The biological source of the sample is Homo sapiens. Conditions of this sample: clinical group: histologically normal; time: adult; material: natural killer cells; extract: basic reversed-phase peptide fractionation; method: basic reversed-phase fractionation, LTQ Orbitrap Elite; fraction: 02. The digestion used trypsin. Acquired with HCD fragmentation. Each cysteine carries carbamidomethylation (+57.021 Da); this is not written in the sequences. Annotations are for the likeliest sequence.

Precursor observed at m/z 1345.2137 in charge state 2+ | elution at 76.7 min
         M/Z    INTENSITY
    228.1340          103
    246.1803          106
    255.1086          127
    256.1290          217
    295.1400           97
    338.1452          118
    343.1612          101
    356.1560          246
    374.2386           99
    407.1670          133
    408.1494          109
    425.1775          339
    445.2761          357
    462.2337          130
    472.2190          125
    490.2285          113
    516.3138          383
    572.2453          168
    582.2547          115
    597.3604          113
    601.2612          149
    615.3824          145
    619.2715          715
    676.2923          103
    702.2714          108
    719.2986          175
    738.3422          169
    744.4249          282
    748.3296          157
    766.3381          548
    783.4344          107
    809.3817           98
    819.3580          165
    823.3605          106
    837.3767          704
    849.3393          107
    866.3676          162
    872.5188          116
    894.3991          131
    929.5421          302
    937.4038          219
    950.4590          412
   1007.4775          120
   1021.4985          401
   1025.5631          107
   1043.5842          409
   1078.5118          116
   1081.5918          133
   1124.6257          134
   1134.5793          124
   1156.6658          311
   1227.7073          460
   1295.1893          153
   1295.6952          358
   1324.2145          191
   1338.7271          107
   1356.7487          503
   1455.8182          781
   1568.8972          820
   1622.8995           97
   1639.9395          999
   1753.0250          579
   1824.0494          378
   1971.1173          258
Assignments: 246.1803: y2 +VK, 374.2386: y3 +Q, 445.2761: y4 +A, 516.3138: y5 +A, 615.3824: y6 +V, 744.4249: y7 +E, 872.5188: y8 +K, 929.5421: y9 +G, 1043.5842: y10 +N, 1156.6658: y11 +L, 1227.7073: y12 +A, 1356.7487: y13 +E, 1455.8182: y14 +V, 1568.8972: y15 +I, 1639.9395: y16 +A, 1753.0250: y17 +L, 1824.0494: y18 +A, 1971.1173: y19 +F, 1295.1893: y25++, 255.1086: b3 +(carb)-GPG, 356.1560: b4 +T, 719.2986: b7 +SFE, 866.3676: b8 +F, 937.4038: b9 +A, 1025.5631: y10-H2O, 1338.7271: y13-H2O, 1622.8995: y16-NH3, 338.1452: b4-H2O, 425.1775: b5-H2O, 572.2453: b6-H2O, 228.1340: internal-LN, 256.1290: internal-PGT, 343.1612: internal-PGTS, 490.2285: internal-PGTSF, 619.2715: internal-PGTSFE, 1295.6952: y25++ iso1
Peptide call: (carb)-GPGTSFEFALAIVEALNGKEVAAQVK
Probability: 0.99
Competing matches: -
Mods: carbamylation on the N-terminus
Molecular formula: C121H193N31O38
Matched intensity: 68%
From protein: Parkinson disease protein 7 (PARK7, Q99497)
Residues: 157-182
Protein's organism: Homo sapiens